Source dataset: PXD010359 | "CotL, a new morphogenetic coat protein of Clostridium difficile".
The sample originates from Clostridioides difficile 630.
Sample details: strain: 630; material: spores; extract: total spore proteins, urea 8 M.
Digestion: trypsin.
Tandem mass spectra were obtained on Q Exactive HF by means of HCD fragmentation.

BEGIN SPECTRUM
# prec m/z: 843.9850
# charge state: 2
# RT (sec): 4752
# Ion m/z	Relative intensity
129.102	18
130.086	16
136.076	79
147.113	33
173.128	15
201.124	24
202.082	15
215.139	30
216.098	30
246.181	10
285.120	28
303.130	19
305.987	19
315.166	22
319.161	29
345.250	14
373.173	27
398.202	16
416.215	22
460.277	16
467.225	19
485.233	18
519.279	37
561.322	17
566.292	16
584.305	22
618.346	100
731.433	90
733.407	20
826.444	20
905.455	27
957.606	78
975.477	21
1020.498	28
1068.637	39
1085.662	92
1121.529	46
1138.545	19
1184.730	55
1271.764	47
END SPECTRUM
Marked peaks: 147.113 is y1 +K, 246.181 is y2 +V, 345.250 is y3 +V, 460.277 is y4 +D, 561.322 is y5 +T, 618.346 is y6 +G, 731.433 is y7 +I, 957.606 is y9 +II, 1085.662 is y10 +Q, 1184.730 is y11 +V, 1271.764 is y12 +S, 201.124 is b2 +LS, 315.166 is b3 +N, 416.215 is b4 +T, 129.102 is y1-18, 130.086 is y1-17, 1068.637 is y10-17, 398.202 is b4-18, 485.233 is b5-18, 584.305 is b6-18, 173.128 is a2, 202.082 is internal SN, 216.098 is internal NT, 285.120 is internal SNT-18, 303.130 is internal SNT, 373.173 is internal GTDV
Peptide call: LSNTSVQIIIGTDVVK (0.99)
Mods: none
Formula: C74H131N19O25
Monoisotopic mass: 1685.9564 Da
Intensity explained: 68%
Organism: Clostridioides difficile
Observed mass: 1685.955 Da